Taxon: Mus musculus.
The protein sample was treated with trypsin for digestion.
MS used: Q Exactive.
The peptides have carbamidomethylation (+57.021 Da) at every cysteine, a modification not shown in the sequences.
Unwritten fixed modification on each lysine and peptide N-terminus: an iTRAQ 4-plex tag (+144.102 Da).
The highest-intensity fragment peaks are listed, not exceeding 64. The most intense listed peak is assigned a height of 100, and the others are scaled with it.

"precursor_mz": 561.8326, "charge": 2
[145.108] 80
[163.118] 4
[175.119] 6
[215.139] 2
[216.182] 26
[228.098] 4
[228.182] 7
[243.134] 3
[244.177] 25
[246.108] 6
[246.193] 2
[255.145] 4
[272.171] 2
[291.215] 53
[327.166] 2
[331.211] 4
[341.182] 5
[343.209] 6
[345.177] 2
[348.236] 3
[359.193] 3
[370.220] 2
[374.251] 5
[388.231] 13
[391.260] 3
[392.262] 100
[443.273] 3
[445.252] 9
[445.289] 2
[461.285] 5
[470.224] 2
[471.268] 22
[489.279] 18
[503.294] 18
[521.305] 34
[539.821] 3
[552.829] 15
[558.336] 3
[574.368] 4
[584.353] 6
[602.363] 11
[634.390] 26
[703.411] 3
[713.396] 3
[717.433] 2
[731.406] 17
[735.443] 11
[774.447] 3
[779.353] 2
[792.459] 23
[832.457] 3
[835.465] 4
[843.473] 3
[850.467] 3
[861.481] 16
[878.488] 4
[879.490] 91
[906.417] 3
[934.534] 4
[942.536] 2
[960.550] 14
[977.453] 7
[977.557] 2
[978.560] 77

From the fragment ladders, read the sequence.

Precursor m/z 561.8326, charge 2+, neutral mass 1121.651 Da.

y series, reading in from the C-terminus, initial value water plus a proton (19.018):
y1 291.215: +272.197 = K(+144.10)
y2 392.262: +101.047 = T
y3 521.305: +129.043 = E
y4 634.390: +113.085 = L/I
y5 735.443: +101.053 = T
y6 792.459: +57.016 = G
y7 879.490: +87.031 = S
Step from the final y ion to the whole peptide (MH+): 243.17 = V with the terminal +144.10

b series, N-terminal residue first, counted from a proton (1.007):
b1 244.177: +243.170 = V with the terminal +144.10
b2 331.211: +87.034 = S
b3 388.231: +57.020 = G
b4 489.279: +101.048 = T
b5 602.363: +113.084 = L/I
b6 731.406: +129.043 = E
b7 832.457: +101.051 = T
Last b -> MH+ - H2O (whole peptide): 272.19 = K(+144.10)

It matches VSGTLETK, which is 1121.654 Da by calculation. The steps do not tell L from I, so the letters chosen there are not shown by the ladders.

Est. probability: 99%
Peak annotations: 291.215: y(1); 392.262: y(2); 521.305: y(3); 634.390: y(4); 735.443: y(5); 792.459: y(6); 879.490: y(7); 244.177: b(1); 331.211: b(2); 388.231: b(3); 489.279: b(4); 602.363: b(5); 731.406: b(6); 832.457: b(7); 374.251: y(2)-H2O; 503.294: y(3)-H2O; 717.433: y(5)-H2O; 774.447: y(6)-H2O; 861.481: y(7)-H2O; 370.220: b(3)-H2O; 471.268: b(4)-H2O; 584.353: b(5)-H2O; 713.396: b(6)-H2O; 216.182: a(1); 461.285: a(4); 574.368: a(5); 703.411: a(6); 552.829: precursor-H2O++; 215.139: int(TL); 228.098: int(SGT-H2O); 243.134: int(LE); 246.108: int(SGT); 359.193: int(SGTL); 145.108: whole tag